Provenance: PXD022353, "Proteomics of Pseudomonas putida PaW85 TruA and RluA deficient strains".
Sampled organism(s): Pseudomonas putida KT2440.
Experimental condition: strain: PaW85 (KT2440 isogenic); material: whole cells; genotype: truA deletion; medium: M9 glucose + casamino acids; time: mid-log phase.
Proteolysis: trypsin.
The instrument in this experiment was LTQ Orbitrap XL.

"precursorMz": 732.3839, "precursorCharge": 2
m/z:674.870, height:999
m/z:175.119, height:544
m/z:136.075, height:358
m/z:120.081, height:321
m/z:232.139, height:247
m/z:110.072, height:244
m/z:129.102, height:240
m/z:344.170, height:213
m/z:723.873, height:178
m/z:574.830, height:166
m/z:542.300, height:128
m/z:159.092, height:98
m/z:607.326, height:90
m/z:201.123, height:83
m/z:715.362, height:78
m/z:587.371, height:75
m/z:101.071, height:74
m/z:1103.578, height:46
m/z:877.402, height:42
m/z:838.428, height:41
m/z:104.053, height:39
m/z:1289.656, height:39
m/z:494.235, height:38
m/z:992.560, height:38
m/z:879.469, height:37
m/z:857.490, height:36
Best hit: DAERLYELIWR
Estimated confidence: confident
PTMs: none
Elemental formula: C67H102N18O19
Theoretical neutral mass: 1462.7569 Da
Matched intensity: 66%
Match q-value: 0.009
Order taken from the database: A2-E3, Y6-E7
Interpreted peaks: Y immonium 136.08, W immonium 159.09, y1 175.12, y2-NH3 344.17, internal ELIW 542.30, y8^2 574.83, y4 587.37, y10^2 674.87, precursor-NH3^2 723.87, b7 877.40, y6 879.47, y7 992.56, b9 1103.58, b10 1289.66